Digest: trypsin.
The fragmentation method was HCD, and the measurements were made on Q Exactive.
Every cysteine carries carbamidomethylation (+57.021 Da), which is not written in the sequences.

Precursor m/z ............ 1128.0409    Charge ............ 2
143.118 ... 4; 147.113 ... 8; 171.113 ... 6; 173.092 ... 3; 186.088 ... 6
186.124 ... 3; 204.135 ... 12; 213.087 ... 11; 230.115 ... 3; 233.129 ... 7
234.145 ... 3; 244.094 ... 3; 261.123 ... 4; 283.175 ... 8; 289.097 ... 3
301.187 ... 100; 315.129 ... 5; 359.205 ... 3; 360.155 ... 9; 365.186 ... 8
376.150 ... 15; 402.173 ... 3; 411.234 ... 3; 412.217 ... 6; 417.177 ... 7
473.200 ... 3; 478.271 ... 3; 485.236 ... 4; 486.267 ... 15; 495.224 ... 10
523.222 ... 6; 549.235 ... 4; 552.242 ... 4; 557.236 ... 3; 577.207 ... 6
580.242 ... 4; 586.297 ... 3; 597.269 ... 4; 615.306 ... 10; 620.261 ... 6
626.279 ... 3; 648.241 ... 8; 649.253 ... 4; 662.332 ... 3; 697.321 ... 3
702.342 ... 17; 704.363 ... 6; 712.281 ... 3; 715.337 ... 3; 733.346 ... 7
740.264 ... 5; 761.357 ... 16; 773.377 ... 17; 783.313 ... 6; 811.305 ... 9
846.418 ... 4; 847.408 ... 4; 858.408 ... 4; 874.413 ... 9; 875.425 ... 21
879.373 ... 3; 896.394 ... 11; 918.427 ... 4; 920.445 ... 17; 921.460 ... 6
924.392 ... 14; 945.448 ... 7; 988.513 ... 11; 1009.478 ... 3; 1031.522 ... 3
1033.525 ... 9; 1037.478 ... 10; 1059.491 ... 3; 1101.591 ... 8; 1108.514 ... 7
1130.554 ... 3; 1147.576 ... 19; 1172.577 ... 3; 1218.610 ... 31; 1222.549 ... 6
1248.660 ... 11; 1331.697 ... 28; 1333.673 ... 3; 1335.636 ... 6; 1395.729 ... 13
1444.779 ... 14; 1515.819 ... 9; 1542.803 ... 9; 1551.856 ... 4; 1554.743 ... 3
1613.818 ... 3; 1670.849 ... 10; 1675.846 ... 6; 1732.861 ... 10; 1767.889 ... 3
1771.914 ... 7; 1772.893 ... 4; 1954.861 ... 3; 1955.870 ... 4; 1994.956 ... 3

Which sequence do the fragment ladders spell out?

The precursor's neutral mass is 2254.067 Da, given m/z 1128.0409 and charge 2+.

y fragments, read from the C-terminus, starting with one water and one proton (19.018):
y1 147.113: +128.095 = K
y2 204.135: +57.022 = G
y3 301.187: +97.052 = P
y5 486.267: +185.080 = a gap that may be A + N, or G + Q (this step gives no order)
y6 615.306: +129.039 = E
y7 702.342: +87.036 = S
y8 773.377: +71.035 = A
y9 920.445: +147.068 = F
y10 1033.525: +113.080 = L/I
y11 1147.576: +114.051 = N
y12 1218.610: +71.034 = A
y13 1331.697: +113.087 = L/I
y14 1444.779: +113.082 = L/I
y15 1515.819: +71.040 = A
y16 1675.846: +160.027 = C(+57.02)
y17 1732.861: +57.015 = G
y19 1994.956: +262.095 = a gap that may be D + F, or M + M (this step gives no order)
Spacing between the final y ion and MH+: 260.12 = a gap that may be L/I + M(+15.99), or P + Y (this step gives no order)

From the N-terminus, the b series, with one proton (1.007) as its origin:
b2 261.123: +260.116 = a gap that may be L/I + M(+15.99), or P + Y (this step gives no order)
b3 376.150: +115.027 = D
b4 523.222: +147.072 = F
b5 580.242: +57.020 = G
b6 740.264: +160.022 = C(+57.02)
b7 811.305: +71.041 = A
b8 924.392: +113.087 = L/I
b9 1037.478: +113.086 = L/I
b10 1108.514: +71.036 = A
b11 1222.549: +114.035 = N
b12 1335.636: +113.087 = L/I

So far the sequence reads (260.116 Da)DFGCALLANLFASE(185.080 Da)PGK, with masses in place of the unread parts. Leu and Ile weigh the same, so both are written L.

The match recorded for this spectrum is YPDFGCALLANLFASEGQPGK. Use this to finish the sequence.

- YP: calculated 260.116, observed 260.116
- GQ: calculated 185.080, observed 185.080
The peptide's calculated mass is 2254.073 Da.

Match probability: 99%
Fragment matches: {"y1": 147.113, "internal AN": 186.088, "y2-H2O": 186.124, "y2": 204.135, "internal PD": 213.087, "a2": 233.129, "b2": 261.123, "y3-H2O": 283.175, "internal GCA": 289.097, "y3": 301.187, "internal EGQ": 315.129, "internal PDF": 360.155, "b3": 376.150, "y4-H2O": 411.234, "y4-NH3": 412.217, "internal PDFG": 417.177, "y5": 486.267, "a4": 495.224, "b4": 523.222, "a5": 552.242, "internal PDFGC": 577.207, "b5": 580.242, "y6": 615.306, "internal PDFGCA": 648.241, "y7": 702.342, "b6": 740.264, "y8": 773.377, "a7": 783.313, "b7": 811.305, "a8": 896.394, "y9": 920.445, "b8": 924.392, "a9": 1009.478, "y10": 1033.525, "b9": 1037.478, "b10": 1108.514, "y11-NH3": 1130.554, "y11": 1147.576, "y12": 1218.610, "b11": 1222.549, "y13": 1331.697, "b12": 1335.636, "y14": 1444.779, "y15": 1515.819, "y16": 1675.846, "y17": 1732.861, "y19": 1994.956}
Looks chimeric with: AVANETGAFFFLINGPEIMSK (2+, m/z 1128.57): b2 171.113, y2 234.145, y3 365.186, y4 478.271, b5 485.236, y6 704.363, y8 875.425, y9 988.513, y10 1101.591, y11 1248.660, y12 1395.729, y13 1542.803, y16 1771.914